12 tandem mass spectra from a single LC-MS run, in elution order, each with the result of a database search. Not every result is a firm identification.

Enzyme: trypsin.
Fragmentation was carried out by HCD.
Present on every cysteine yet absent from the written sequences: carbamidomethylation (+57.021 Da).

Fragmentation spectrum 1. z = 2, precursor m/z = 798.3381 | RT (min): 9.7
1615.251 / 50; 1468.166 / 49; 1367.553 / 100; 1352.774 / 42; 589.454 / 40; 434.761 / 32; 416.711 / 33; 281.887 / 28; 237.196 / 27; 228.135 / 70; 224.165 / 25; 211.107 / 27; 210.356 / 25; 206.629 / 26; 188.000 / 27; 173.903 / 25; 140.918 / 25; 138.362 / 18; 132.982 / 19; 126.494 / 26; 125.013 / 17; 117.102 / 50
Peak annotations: 1367.553: y12; 228.135: b2; 211.107: b2-NH3
Proposed peptide: VQSGSEMDQNEENK with an M+1 precursor
Match probability: 0.60

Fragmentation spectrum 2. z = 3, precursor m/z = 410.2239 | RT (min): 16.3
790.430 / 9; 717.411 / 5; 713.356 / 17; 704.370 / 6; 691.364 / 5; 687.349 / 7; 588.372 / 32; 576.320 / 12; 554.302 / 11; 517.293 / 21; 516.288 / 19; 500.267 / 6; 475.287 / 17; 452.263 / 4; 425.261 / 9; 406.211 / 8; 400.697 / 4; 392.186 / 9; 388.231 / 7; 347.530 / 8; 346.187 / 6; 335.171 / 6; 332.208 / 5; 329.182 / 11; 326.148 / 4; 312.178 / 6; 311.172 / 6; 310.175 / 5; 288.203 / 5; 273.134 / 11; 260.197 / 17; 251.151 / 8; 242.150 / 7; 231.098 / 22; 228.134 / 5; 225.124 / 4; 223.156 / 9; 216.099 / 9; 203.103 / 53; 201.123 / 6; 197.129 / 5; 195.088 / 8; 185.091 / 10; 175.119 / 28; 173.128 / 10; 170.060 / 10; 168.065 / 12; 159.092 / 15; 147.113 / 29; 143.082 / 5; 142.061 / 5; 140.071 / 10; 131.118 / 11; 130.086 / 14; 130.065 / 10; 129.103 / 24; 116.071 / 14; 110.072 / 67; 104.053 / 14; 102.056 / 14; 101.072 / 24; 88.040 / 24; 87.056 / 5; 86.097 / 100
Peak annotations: 86.097: immonium L/I; 110.072: immonium H; 175.119: y1; 102.056: immonium E; 329.182: b6-H2O²⁺; 554.302: y4; 425.261: y3; 790.430: y6; 347.530: y8³⁺; 312.178: y2; 346.187: y5²⁺; 691.364: y5; 326.148: b3; 452.263: y7²⁺
Proposed peptide: STHIVHELHR
Match probability: 0.95
Modifications: none
Monoisotopic mass: 1227.6473 Da
Precursor mass error: +2.1 ppm

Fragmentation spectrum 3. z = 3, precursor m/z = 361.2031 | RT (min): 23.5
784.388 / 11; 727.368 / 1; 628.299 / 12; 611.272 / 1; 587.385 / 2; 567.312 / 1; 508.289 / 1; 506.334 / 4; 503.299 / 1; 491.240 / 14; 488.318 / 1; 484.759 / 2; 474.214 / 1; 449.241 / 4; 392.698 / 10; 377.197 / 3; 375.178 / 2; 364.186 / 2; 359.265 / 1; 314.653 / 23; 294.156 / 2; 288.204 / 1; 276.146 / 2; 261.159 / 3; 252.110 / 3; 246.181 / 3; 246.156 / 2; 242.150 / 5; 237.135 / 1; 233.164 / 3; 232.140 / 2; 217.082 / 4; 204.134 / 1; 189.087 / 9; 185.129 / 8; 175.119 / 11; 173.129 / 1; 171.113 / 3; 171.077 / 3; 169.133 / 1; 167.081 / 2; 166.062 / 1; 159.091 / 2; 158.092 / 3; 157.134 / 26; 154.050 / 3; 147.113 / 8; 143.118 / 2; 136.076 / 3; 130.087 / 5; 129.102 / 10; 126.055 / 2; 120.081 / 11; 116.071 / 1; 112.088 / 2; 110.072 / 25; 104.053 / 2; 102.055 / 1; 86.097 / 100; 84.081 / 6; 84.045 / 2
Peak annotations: 86.097: immonium L/I; 157.134: a2; 110.072: immonium H; 314.653: y5²⁺; 491.240: y4; 628.299: y5; 175.119: y1; 784.388: y7; 392.698: y7²⁺; 185.129: b2; 242.150: internal-AIG; 449.241: y8²⁺; 377.197: y3; 158.092: y1-NH3; 252.110: internal-HN; 171.113: internal-IG; 294.156: internal-GVH; 484.759: y9²⁺; 364.186: y6²⁺; 104.053: immonium M; 246.156: y2; 143.118: internal-IG-CO; 112.088: immonium R-NH3; 474.214: y4-NH3; 727.368: y6; 237.135: internal-VH; 611.272: y5-NH3
Proposed peptide: LAIGVHNMAR
Match probability: 0.99
Modifications: none
Monoisotopic mass: 1080.5862 Da
Precursor mass error: +1.1 ppm

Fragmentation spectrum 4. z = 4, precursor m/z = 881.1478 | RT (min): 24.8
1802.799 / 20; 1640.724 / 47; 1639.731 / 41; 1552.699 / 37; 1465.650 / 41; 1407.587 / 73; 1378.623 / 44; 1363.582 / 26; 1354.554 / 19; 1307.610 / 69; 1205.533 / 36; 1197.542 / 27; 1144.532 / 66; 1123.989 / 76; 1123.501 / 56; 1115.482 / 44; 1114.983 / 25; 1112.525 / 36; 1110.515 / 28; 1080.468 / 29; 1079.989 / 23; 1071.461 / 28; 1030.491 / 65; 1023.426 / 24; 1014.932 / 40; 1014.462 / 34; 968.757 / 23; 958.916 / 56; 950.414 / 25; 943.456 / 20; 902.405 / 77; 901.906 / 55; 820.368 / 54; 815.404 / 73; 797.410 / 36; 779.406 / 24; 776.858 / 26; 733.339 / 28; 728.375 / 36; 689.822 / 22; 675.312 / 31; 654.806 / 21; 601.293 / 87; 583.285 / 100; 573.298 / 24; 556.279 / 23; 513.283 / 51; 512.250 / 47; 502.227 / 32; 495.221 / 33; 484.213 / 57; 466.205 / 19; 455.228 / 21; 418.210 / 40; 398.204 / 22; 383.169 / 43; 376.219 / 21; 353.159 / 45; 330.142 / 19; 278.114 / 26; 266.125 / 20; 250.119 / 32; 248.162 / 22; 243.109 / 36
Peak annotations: 583.285: b8-H2O; 601.293: b8; 902.405: y16²⁺ M+1; 815.404: y7; 1307.610: y11; 1144.532: y10; 1030.491: y9; 958.916: y17²⁺; 1123.501: y20²⁺; 901.906: y16²⁺; 820.368: y15²⁺; 513.283: y4; 1640.724: y15 M+1; 512.250: b7-H2O; 353.159: internal-SQH; 1378.623: y12; 1115.482: y20-NH3²⁺ M+1; 1639.731: y15; 1465.650: y13; 1552.699: y14; 797.410: b10; 1112.525: b13; 243.109: internal-NQ; 728.375: y6; 250.119: internal-NY-CO; 675.312: internal-PVSNNY; 733.339: y13²⁺; 1071.461: y19-NH3²⁺; 776.858: y14²⁺; 278.114: internal-NY; 1114.983: y20-NH3²⁺; 950.414: y17-NH3²⁺; 779.406: b10-H2O; 573.298: a8; 1079.989: y19²⁺; 689.822: y12²⁺; 248.162: y2; 398.204: internal-PVSN; 455.228: b6-H2O; 376.219: y3; 943.456: y8; 266.125: internal-QH; 1802.799: y16; 330.142: internal-SNQ
Proposed peptide: VTGGGTGAPVSNNYSNQNYSSSAYNSQSSQHQTK with an M+1 precursor
Match probability: 0.50
Not ruled out: VTGGGTGAPVSNNYSN[+0.9840]QNYSSSAYNSQSSQHQTK (confidence 0.30); VTGGGTGAPVSNNYSNQN[+0.9840]YSSSAYNSQSSQHQTK (confidence 0.05); VTGGGTGAPVSNNYSNQ[+0.9840]NYSSSAYNSQSSQHQTK (confidence 0.05)
A deamidated peptide is hard to tell from a heavier isotope of the unmodified one.

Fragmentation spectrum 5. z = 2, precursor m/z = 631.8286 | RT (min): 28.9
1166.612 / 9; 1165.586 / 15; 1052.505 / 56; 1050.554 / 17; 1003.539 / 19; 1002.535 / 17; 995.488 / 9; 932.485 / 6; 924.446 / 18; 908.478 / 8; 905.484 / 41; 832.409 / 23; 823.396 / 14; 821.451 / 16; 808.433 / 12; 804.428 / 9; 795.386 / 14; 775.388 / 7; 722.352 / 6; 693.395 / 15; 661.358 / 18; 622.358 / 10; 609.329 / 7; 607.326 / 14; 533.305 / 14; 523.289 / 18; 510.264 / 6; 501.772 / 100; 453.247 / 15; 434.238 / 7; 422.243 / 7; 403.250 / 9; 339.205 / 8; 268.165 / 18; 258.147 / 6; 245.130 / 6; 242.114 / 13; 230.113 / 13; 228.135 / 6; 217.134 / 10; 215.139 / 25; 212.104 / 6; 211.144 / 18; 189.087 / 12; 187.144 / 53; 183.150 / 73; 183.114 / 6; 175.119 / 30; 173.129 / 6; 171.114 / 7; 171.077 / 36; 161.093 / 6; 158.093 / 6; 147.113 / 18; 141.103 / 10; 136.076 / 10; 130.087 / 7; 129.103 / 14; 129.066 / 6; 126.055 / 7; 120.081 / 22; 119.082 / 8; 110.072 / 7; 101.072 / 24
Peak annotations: 501.772: y9²⁺; 905.484: y8; 171.077: b2-H2O; 175.119: y1; 101.072: immonium Q; 120.081: immonium F; 1003.539: y9 M+1; 661.358: y6; 1002.535: y9; 453.247: y8²⁺; 533.305: y5; 242.114: b3-H2O; 808.433: y7; 189.087: b2; 434.238: y4; 161.093: a2; 158.093: y1-NH3
Proposed peptide: TSAPPFQVSTAR with an M+1 precursor
Match probability: 0.90
Modifications: none
Monoisotopic mass: 1260.6463 Da
Likely interfering peptide: PLGATTDSTMIR/2 at m/z 631.82, with 211.144: b2; 268.165: b3; 339.205: b4; 607.326: y5; 722.352: y6; 823.396: y7; 924.446: y8; 995.488: y9; 1052.505: y10; 1165.586: y11

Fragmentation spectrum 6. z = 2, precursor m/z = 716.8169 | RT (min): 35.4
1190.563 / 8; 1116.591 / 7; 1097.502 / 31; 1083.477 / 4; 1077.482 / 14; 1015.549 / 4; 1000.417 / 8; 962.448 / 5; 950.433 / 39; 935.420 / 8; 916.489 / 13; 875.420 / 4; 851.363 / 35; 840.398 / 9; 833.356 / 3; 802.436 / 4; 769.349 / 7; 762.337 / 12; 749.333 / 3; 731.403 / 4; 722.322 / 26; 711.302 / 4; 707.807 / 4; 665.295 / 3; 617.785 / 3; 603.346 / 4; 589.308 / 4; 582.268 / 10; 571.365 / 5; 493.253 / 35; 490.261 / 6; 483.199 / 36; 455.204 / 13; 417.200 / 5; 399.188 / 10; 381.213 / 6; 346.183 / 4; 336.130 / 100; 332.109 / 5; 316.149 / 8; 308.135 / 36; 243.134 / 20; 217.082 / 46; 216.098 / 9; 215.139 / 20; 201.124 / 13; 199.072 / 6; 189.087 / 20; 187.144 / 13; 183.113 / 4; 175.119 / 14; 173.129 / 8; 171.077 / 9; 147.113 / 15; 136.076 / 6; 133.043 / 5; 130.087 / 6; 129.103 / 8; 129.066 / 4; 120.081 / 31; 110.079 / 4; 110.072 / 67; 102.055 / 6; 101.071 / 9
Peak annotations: 336.130: b3; 110.072: immonium H; 950.433: y9; 483.199: b4; 308.135: a3; 493.253: y4; 851.363: y8; 120.081: immonium F; 1097.502: y10; 722.322: y7; 175.119: y1; 455.204: a4; 582.268: b5; 171.077: a2; 199.072: b2; 102.055: immonium E; 707.807: parent-H2O²⁺; 346.183: y3; 833.356: y8-H2O; 665.295: y6; 617.785: y11²⁺
Proposed peptide: TN[-17.0265]HFVEGGDFGNR
Match probability: 0.75

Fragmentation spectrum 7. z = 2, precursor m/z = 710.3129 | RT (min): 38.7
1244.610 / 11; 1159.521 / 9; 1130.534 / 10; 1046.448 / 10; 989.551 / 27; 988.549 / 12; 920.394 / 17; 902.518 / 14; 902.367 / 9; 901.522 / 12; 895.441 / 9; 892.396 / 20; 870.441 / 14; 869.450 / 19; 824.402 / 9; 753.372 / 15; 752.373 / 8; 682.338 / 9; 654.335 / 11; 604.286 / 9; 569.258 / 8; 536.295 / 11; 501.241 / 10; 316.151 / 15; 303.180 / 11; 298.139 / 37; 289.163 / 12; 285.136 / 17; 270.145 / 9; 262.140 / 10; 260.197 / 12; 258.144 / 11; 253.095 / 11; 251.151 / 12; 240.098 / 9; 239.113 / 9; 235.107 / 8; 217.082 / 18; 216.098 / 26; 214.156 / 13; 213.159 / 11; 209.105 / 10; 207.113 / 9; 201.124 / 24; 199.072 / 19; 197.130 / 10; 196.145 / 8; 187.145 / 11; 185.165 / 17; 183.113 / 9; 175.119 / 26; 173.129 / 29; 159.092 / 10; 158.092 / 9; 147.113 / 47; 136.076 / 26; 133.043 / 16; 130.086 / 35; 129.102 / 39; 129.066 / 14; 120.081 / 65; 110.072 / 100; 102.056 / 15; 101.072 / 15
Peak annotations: 110.072: immonium H; 120.081: immonium F; 147.113: y1; 129.102: y1-H2O; 130.086: y1-NH3; 216.098: b2; 199.072: b2-NH3; 920.394: y8; 262.140: y2; 902.367: b8-H2O
Proposed peptide: TNFHAMSMTHDK
Match probability: 0.65

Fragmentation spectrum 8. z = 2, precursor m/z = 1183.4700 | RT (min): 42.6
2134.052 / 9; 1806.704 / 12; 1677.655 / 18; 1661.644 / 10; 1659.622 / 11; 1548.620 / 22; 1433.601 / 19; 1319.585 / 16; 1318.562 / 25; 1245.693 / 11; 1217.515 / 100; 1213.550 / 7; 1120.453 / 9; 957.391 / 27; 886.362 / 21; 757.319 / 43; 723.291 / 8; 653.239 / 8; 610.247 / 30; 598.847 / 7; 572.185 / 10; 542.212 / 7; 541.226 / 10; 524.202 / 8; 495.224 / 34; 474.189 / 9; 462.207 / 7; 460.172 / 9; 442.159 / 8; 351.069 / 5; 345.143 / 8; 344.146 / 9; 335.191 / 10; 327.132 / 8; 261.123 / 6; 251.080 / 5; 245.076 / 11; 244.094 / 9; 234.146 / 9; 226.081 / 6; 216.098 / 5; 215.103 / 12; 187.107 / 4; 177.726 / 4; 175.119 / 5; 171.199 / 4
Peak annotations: 1217.515: y10; 757.319: y6; 495.224: y4; 610.247: y5; 957.391: y8; 1318.562: y11; 1548.620: y13; 886.362: y7; 1433.601: y12; 1677.655: y14; 215.103: b2; 1806.704: y15; 245.076: internal-DE; 335.191: y3; 541.226: b5-H2O; 1120.453: y9; 244.094: internal-EN; 234.146: y2; 344.146: b3; 345.143: internal-ENT; 327.132: internal-ENT-H2O; 542.212: b5-NH3; 261.123: internal-PY; 226.081: internal-EN-H2O; 216.098: internal-NT; 187.107: a2
Proposed peptide: VDENTEEDDTPYAEFDCTSK with an M+1 precursor
Match probability: 0.98
Modifications: only the fixed ones
Monoisotopic mass: 2363.9223 Da

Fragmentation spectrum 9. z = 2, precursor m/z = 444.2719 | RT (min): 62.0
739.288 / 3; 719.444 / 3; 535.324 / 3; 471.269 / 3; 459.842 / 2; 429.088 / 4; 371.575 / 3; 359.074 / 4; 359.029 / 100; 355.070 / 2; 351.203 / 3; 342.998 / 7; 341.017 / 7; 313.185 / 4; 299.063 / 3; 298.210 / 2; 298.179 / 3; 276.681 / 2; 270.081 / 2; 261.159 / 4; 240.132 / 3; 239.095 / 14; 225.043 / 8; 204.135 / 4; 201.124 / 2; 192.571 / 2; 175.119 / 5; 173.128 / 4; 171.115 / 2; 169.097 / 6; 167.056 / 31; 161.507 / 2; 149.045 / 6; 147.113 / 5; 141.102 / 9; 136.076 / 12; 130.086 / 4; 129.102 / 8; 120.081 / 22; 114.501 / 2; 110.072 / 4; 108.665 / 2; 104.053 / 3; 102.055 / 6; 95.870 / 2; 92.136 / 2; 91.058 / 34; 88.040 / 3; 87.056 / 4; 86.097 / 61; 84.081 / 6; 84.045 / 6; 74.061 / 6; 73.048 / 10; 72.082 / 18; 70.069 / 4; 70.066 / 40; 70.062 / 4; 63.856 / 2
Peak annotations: 86.097: immonium L/I; 70.066: immonium P; 120.081: immonium F; 141.102: a2; 129.102: y1-H2O; 169.097: b2; 84.081: immonium K-NH3; 147.113: y1; 204.135: y2; 130.086: y1-NH3; 719.444: y7; 240.132: b3; 351.203: y3; 535.324: y5; 298.210: internal-LAL
Proposed peptide: PAALALFGK
Match probability: 0.70

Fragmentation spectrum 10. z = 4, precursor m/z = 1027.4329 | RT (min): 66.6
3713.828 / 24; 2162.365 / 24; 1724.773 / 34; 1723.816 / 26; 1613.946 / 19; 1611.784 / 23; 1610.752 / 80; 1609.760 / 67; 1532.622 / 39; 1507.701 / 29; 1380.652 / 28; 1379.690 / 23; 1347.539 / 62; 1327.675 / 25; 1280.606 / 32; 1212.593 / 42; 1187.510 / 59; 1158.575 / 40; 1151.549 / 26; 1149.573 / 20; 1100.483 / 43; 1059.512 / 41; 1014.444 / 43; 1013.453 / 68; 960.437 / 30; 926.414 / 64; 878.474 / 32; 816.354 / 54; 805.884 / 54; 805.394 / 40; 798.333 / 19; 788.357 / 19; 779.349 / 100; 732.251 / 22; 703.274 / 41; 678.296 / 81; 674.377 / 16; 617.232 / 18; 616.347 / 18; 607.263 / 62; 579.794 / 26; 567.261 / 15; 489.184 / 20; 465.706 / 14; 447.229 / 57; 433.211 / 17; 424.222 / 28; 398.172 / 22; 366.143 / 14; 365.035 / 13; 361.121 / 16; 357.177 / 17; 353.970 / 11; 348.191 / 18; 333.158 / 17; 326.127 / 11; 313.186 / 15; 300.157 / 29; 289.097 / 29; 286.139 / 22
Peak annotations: 779.349: y7; 678.296: y6; 1013.453: y9; 926.414: y8; 1347.539: y12; 607.263: y5; 1187.510: y11; 447.229: y4; 816.354: b8; 1100.483: y10; 1014.444: b10; 703.274: b7; 1532.622: y14; 300.157: internal-VAE; 289.097: internal-QC; 424.222: internal-PTPQ; 732.251: internal-PTCEED; 398.172: internal-YFS; 286.139: b3; 798.333: b8-H2O; 788.357: a8
Proposed peptide: DVAECAGLPTPQPTCEEDGYFSFGQCSSSFTACTNGR with an M+3 precursor
Match probability: 0.90
Modifications: only the fixed ones
Monoisotopic mass: 4102.6714 Da

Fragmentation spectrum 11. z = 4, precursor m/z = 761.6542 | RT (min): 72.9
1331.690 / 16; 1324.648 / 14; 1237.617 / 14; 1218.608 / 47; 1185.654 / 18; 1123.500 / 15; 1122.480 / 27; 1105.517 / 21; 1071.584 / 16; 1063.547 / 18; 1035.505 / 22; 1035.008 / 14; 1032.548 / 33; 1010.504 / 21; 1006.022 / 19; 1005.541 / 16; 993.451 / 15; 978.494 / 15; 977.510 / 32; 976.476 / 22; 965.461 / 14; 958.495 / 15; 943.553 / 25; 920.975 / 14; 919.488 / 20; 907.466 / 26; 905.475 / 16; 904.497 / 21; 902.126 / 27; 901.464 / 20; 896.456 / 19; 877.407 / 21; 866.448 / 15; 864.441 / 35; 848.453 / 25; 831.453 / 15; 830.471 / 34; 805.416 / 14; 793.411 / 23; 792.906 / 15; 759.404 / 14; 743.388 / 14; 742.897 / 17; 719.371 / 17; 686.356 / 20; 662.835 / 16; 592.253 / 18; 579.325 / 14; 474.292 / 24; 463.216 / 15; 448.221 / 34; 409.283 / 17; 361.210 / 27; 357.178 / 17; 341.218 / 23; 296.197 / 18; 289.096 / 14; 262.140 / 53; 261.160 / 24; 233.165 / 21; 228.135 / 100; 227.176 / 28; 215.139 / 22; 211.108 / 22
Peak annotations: 1032.548: b9; 227.176: b2; 907.466: y15²⁺; 793.411: y13²⁺ M+1; 1010.504: y8; 904.497: b8; 896.456: y7; 719.371: y12²⁺; 1005.541: y17²⁺; 662.835: y11²⁺; 792.906: y13²⁺; 579.325: b5; 1324.648: y11; 1237.617: y10; 759.404: y6
Proposed peptide: LLQHSPLDQPVTQFLSNINHQEDVLR with an M+2 precursor
Match probability: 0.90
Modifications: none
Monoisotopic mass: 3040.5730 Da

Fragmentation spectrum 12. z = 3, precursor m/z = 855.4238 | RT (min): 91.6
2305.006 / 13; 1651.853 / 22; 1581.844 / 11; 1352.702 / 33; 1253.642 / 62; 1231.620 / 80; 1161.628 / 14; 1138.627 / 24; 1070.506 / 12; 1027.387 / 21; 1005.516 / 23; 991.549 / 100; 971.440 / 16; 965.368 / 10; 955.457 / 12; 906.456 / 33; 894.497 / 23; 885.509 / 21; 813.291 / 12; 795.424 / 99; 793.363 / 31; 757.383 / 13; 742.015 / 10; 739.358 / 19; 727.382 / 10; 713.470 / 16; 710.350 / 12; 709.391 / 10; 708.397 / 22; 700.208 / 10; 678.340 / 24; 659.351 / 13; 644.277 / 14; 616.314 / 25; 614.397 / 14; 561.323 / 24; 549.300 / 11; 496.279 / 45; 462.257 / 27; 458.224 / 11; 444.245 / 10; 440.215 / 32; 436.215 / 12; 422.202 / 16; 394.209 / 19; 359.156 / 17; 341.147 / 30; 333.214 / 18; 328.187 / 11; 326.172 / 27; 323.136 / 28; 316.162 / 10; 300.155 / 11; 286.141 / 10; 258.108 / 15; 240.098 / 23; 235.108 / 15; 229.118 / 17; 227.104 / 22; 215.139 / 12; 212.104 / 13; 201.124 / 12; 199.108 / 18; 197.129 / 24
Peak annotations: 1231.620: y11; 906.456: y8; 793.363: y7; 326.172: internal-VPE; 616.314: y11²⁺; 678.340: y6; 1005.516: y9; 971.440: b8; 710.350: b6-H2O; 215.139: a2; 1070.506: b9; 436.215: y4; 549.300: y5; 300.155: internal-IAD; 328.187: internal-VID
Proposed peptide: ELIADWQDVYVPEVIDELSSSR with an M+1 precursor
Match probability: 0.90
Modifications: none
Monoisotopic mass: 2562.2490 Da